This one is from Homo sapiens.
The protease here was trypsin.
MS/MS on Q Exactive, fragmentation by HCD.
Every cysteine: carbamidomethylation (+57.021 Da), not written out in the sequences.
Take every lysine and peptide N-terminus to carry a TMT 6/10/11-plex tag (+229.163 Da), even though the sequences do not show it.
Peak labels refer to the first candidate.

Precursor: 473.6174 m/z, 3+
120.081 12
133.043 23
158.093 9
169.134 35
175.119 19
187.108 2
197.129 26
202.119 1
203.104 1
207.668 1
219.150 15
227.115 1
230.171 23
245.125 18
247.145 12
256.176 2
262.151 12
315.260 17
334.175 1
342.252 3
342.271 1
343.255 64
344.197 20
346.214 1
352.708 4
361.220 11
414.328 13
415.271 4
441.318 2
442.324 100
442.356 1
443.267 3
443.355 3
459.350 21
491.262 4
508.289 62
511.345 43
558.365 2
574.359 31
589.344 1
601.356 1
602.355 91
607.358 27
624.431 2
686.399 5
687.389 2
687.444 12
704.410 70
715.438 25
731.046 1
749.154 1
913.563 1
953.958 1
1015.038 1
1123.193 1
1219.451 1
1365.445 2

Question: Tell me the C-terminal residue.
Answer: Arginine (R)

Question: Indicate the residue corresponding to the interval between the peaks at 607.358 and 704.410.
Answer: Here the gap is 97.052, a match for proline (P) with its residue mass of 97.053.

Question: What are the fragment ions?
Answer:
| m/z | ion |
|---|---|
| 175.119 | y(1)+ +R |
| 262.151 | y(2)+ +S |
| 361.220 | y(3)+ +V |
| 508.289 | y(4)+ +F |
| 607.358 | y(5)+ +V |
| 704.410 | y(6)+ +P |
| 352.708 | y(6)++ |
| 343.255 | b(1)+ +L |
| 442.324 | b(2)+ +V |
| 602.355 | b(3)+ +C |
| 715.438 | b(4)+ +L |
| 158.093 | y(1)-NH3+ |
| 245.125 | y(2)-NH3+ |
| 344.197 | y(3)-NH3+ |
| 491.262 | y(4)-NH3+ |
| 589.344 | y(5)-H2O+ |
| 686.399 | y(6)-H2O+ |
| 687.389 | y(6)-NH3+ |
| 315.260 | a(1)+ |
| 414.328 | a(2)+ |
| 574.359 | a(3)+ |
| 687.444 | a(4)+ |
| 169.134 | internal PV-CO |
| 187.108 | internal VS |
| 197.129 | internal PV |
| 219.150 | internal VF-CO |
| 247.145 | internal VF |
| 334.175 | internal FVS |
| 346.214 | internal VFV |
| 443.267 | internal PVFV |
| 120.081 | immonium F |
| 133.043 | immonium C(cam) |
| 230.171 | cleaved tag |

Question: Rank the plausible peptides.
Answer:
- LVCLPVFVSR (99%)

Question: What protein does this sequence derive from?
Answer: Ester hydrolase C11orf54 (C11orf54, Q9H0W9), residues 247 to 256.

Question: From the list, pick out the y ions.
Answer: y1, y2, y3, y4, y5 and y6.

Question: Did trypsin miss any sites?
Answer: Zero.